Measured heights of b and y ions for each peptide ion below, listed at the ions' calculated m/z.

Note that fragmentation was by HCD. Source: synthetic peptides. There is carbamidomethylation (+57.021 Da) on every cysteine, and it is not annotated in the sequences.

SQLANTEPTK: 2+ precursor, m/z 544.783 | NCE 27
147.1128	3	y1+
216.0979	100	b2+
248.1605	1	y2+
329.1819	25	b3+
345.2133	25	y3+
400.2191	6	b4+
437.2375	3	y8++
474.2558	5	y4+
501.2667	3	y9++
575.3035	8	y5+
689.3464	25	y6+
744.3522	2	b7+
760.3835	64	y7+
873.4677	93	y8+

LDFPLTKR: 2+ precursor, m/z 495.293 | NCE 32
175.1190	8	y1+
229.1183	29	b2+
259.1765	1	y4++
303.2139	2	y2+
307.7029	55	y5++
376.1867	3	b3+
381.2371	50	y6++
404.2616	10	y3+
438.7505	7	y7++
517.3456	18	y4+
614.3984	100	y5+
761.4669	24	y6+
876.4938	17	y7+

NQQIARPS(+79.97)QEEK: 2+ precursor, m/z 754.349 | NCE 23
147.1128	17	y1+
243.1088	15	b2+
276.1554	28	y2+
371.1674	25	b3+
405.1980	11	y3+
484.2514	23	b4+
533.2566	22	y4+
633.2979	16	y10++
711.3896	100	b6+
797.3077	59	y6+
953.4088	15	y7+
1024.4459	19	y8+
1137.5300	18	y9+
1232.5420	26	b10+
1361.5846	15	b11+

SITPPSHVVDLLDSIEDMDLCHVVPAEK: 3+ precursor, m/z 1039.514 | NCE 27
147.1128	6	y1+
201.1234	10	b2+
276.1554	3	y2+
302.1711	5	b3+
444.2453	51	y4+
470.2395	4	y8++
526.7815	3	y9++
543.3137	10	y5+
584.2950	3	y10++
649.8152	3	y11++
687.8668	3	b13++
707.3287	6	y12++
731.3828	3	b14++
771.8500	3	y13++
779.4410	7	y7+
871.9080	5	y15++
909.9597	8	b17++
939.4717	100	y8+
1033.5312	13	b10+
1042.5056	4	y18++
1052.5558	5	y9+
1149.5532	3	y20++
1167.5826	6	y10+
1238.0802	5	b22++
1267.6169	3	y22++
1287.6144	6	b23++
1337.1486	29	b24++
1374.7263	3	b13+
1408.1857	8	y25++
1458.7095	5	y26++
1542.6927	4	y13+

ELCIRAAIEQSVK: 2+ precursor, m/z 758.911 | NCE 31
147.1128	100	y1+
243.1339	20	b2+
246.1812	50	y2+
333.2133	30	y3+
461.2718	40	y4+
590.3144	20	y5+
592.8082	10	b10++
636.3243	20	b11++
672.3497	20	b5+
694.3900	50	y12++
814.4240	30	b7+
927.5081	50	b8+
1056.5507	90	b9+
1184.6093	30	b10+
1271.6412	60	b11+
1370.7097	60	b12+

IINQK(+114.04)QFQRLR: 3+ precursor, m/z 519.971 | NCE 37
175.1190	14	y1+
227.1754	4	b2+
288.2030	4	y2+
360.2192	2	y5++
424.2485	3	y6++
545.3174	7	y7++
609.3467	13	y8++
666.3682	100	y9++
722.9102	41	y10++

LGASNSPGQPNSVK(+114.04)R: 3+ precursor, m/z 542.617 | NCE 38
171.1128	16	b2+
175.1190	13	y1+
242.1499	4	b3+
329.1819	2	b4+
407.7301	15	y6++
417.2568	11	y2+
443.2249	3	b5+
516.3253	9	y3+
530.2569	4	b6+
548.7965	5	y9++
603.3573	27	y4+
684.3311	2	b8+
717.4002	30	y5+
728.3686	3	y13++
812.3897	2	b9+
814.4530	100	y6+
942.5115	2	y7+
999.5330	8	y8+
1096.5858	12	y9+

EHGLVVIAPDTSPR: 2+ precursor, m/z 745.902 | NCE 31
175.1190	3	y1+
267.1088	86	b2+
272.1717	5	y2+
324.1302	62	b3+
359.2037	3	y3+
437.2143	57	b4+
460.2514	45	y4+
536.2827	57	b5+
575.2784	3	y5+
635.3511	37	b6+
672.3311	49	y6+
681.3804	13	y13++
743.3682	69	y7+
748.4352	15	b7+
819.4723	10	b8+
856.4523	77	y8+
955.5208	100	y9+
1031.5520	1	b10+
1054.5891	59	y10+
1167.6732	14	y11+
1224.6947	57	y12+

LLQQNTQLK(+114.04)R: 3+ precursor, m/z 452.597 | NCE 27
175.1190	18	y1+
227.1754	26	b2+
265.6741	6	y3++
329.7034	2	y4++
355.2340	9	b3+
380.2272	5	y5++
417.2568	51	y2+
437.2487	4	y6++
483.2926	6	b4+
501.2780	5	y7++
530.3409	100	y3+
565.3073	16	y8++
591.3355	2	b9++
597.3355	9	b5+
621.8493	23	y9++
658.3995	45	y4+
698.3832	7	b6+
759.4471	13	y5+
826.4418	2	b7+
873.4901	14	y6+
1001.5486	8	y7+

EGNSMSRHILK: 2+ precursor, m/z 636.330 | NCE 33
147.1128	73	y1+
187.0713	7	b2+
260.1969	100	y2+
301.1143	7	b3+
373.2809	15	y3+
388.1463	7	b4+
450.1931	87	b8++
486.2764	6	y8++
506.7351	84	b9++
510.3398	8	y4+
543.2979	15	y9++
563.2771	57	b10++
571.8086	38	y10++
666.4410	8	y5+
753.4730	28	y6+
762.3199	24	b7+
884.5135	19	y7+
899.3788	87	b8+
971.5455	20	y8+
1012.4629	69	b9+
1085.5884	6	y9+
1125.5470	31	b10+
1142.6099	2	y10+